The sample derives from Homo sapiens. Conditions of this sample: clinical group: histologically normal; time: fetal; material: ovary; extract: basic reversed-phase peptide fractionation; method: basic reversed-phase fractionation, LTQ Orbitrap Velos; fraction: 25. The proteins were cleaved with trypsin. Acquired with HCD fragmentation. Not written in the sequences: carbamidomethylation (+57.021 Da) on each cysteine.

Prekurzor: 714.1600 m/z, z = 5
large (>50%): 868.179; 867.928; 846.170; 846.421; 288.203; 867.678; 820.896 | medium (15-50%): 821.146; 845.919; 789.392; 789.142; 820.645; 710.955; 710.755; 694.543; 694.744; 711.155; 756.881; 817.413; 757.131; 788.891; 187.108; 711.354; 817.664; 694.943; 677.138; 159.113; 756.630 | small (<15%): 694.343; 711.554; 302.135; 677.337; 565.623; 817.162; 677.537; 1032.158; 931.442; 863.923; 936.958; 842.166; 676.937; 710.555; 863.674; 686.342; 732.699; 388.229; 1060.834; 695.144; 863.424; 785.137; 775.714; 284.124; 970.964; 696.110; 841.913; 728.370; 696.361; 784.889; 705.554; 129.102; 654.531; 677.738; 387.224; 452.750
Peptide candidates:
* VSDLENEAKKQEAAIMDYNRDIEEIMKDIR | 0.90
Modified residues: none
Elemental formula: C150H248N42O54S2
Theoretical neutral mass: 3565.7392 Da
Error: +6.8 ppm
Share of listed intensity explained: 31%
Bonds covered: 10 of 29
Protein: Laminin subunit gamma-1 (LAMC1, P11047)
Protein positions: 1558-1587
Measured neutral mass: 3565.764 Da
Residues whose order the peaks leave open: L4-Q11, A13-I15, M16-D17, Y18-E23, I25-D28, I29-R30
Matched peaks: 288.203 y2; 710.955 parent-NH3^5+ isotope; 710.755 parent-NH3^5+; 694.543 y29^5+ isotope; 694.744 y29^5+ 2nd isotope; 711.155 parent-NH3^5+ 2nd isotope; 187.108 b2; 711.354 parent-NH3^5+ 3rd isotope; 694.943 y29^5+ 3rd isotope; 677.138 y28^5+ isotope; 159.113 a2; 694.343 y29^5+; 302.135 b3; 677.337 b12-H2O^2+; 565.623 y13^3+; 931.442 b24^3+; 936.958 b17^2+; 676.937 y28^5+; 710.555 parent-H2O^5+; 686.342 b12^2+; 732.699 y18^3+; 388.229 y6^2+; 775.714 y19^3+; 284.124 b3-H2O; 970.964 y15^2+; 452.750 y7^2+